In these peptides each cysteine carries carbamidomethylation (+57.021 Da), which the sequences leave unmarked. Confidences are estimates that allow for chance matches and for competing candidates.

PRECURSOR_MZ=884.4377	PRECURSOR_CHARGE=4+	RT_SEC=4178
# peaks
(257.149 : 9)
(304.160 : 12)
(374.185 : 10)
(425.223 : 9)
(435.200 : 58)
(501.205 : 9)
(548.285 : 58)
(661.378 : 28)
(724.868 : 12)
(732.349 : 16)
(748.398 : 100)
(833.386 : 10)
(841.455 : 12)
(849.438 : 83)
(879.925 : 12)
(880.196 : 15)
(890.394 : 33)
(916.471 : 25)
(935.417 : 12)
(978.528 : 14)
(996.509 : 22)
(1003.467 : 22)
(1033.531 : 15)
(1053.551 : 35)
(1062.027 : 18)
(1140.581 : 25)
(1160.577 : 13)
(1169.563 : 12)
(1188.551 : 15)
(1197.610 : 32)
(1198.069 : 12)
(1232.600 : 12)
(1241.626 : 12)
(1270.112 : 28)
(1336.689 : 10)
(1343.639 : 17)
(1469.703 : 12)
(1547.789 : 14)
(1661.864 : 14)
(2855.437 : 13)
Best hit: KLSDQCTGLQGFLVFHSFGGGTGSGFTSLLMER
Confidence in the match: confident
Monoisotopic mass: 3533.7072 Da
Precursor mass error: +4.1 ppm
Backbone bonds with an ion: 19 of 32
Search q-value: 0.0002
Precursor neutral mass: 3533.722 Da
Peaks accounted for: y2 304.160 | y7^2 425.223 | y3 435.200 | y4 548.285 | y5 661.378 | b13^2 724.868 | b6 732.349 | y6 748.398 | b7 833.386 | y7 849.438 | parent-18^4 879.925 | b8 890.394 | b16^2 916.471 | y8 996.509 | b18^2 1033.531 | y9 1053.551 | b19^2 1062.027 | y10 1140.581 | b22-18^2 1160.577 | b22^2 1169.563 | b11 1188.551 | y11 1197.610 | b23^2 1198.069 | b24-18^2 1232.600 | b25^2 1270.112 | b26^2 1343.639 | y15 1469.703 | b14 1547.789

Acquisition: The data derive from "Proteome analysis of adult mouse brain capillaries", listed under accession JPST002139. Taxonomy: Mus musculus. Experimental condition: time: adult. Digested with trypsin. Instrument: TripleTOF 5600.